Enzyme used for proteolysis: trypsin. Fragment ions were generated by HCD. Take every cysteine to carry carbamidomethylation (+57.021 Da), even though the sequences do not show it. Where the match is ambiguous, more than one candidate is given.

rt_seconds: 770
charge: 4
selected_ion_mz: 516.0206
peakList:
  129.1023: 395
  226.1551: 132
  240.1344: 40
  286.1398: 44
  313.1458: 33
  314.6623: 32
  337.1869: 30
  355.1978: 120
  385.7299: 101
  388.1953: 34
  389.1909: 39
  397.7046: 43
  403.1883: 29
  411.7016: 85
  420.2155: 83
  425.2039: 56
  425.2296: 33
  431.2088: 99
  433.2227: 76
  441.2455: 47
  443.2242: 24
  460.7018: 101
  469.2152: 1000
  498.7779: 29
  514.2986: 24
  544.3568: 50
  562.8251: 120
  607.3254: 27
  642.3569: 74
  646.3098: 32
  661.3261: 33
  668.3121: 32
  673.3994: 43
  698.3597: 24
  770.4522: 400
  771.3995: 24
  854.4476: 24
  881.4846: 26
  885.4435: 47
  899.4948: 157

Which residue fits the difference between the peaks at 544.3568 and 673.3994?
Gap: 129.0426 | Match: glutamate (E) | Residue mass: 129.0426

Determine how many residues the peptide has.
17 residues in total.

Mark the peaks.
544.3568 y4, 673.3994 y5 +E, 770.4522 y6 +P, 385.7299 y6++, 899.4948 y7 +E, 514.2986 y8++ +K, 562.8251 y9++ +P, 314.6623 b5++, 411.7016 b7++ +GH, 469.2152 b8++ +D, 313.1458 b8+++, 388.1953 b10+++ +PK, 646.3098 b11++ +E, 431.2088 b11+++, 129.1023 y1-H2O, 881.4846 y7-H2O, 441.2455 y7-H2O++, 668.3121 b6-NH3, 403.1883 b7-NH3++, 460.7018 b8-NH3++, 226.1551 int PK, 337.1869 int PKE-H2O, 355.1978 int PKE

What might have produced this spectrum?
RRGEEGHDPKEPEQLRK
Estimated confidence: 0.99

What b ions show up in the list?
b5, b7, b8, b10 and b11.

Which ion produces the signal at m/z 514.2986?
m/z 514.2986 is identified as y8++, representing the last 8 residues (KEPEQLRK), charge 2+.

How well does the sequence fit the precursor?
theoretical_mz=516.0201; error=+1.0 ppm.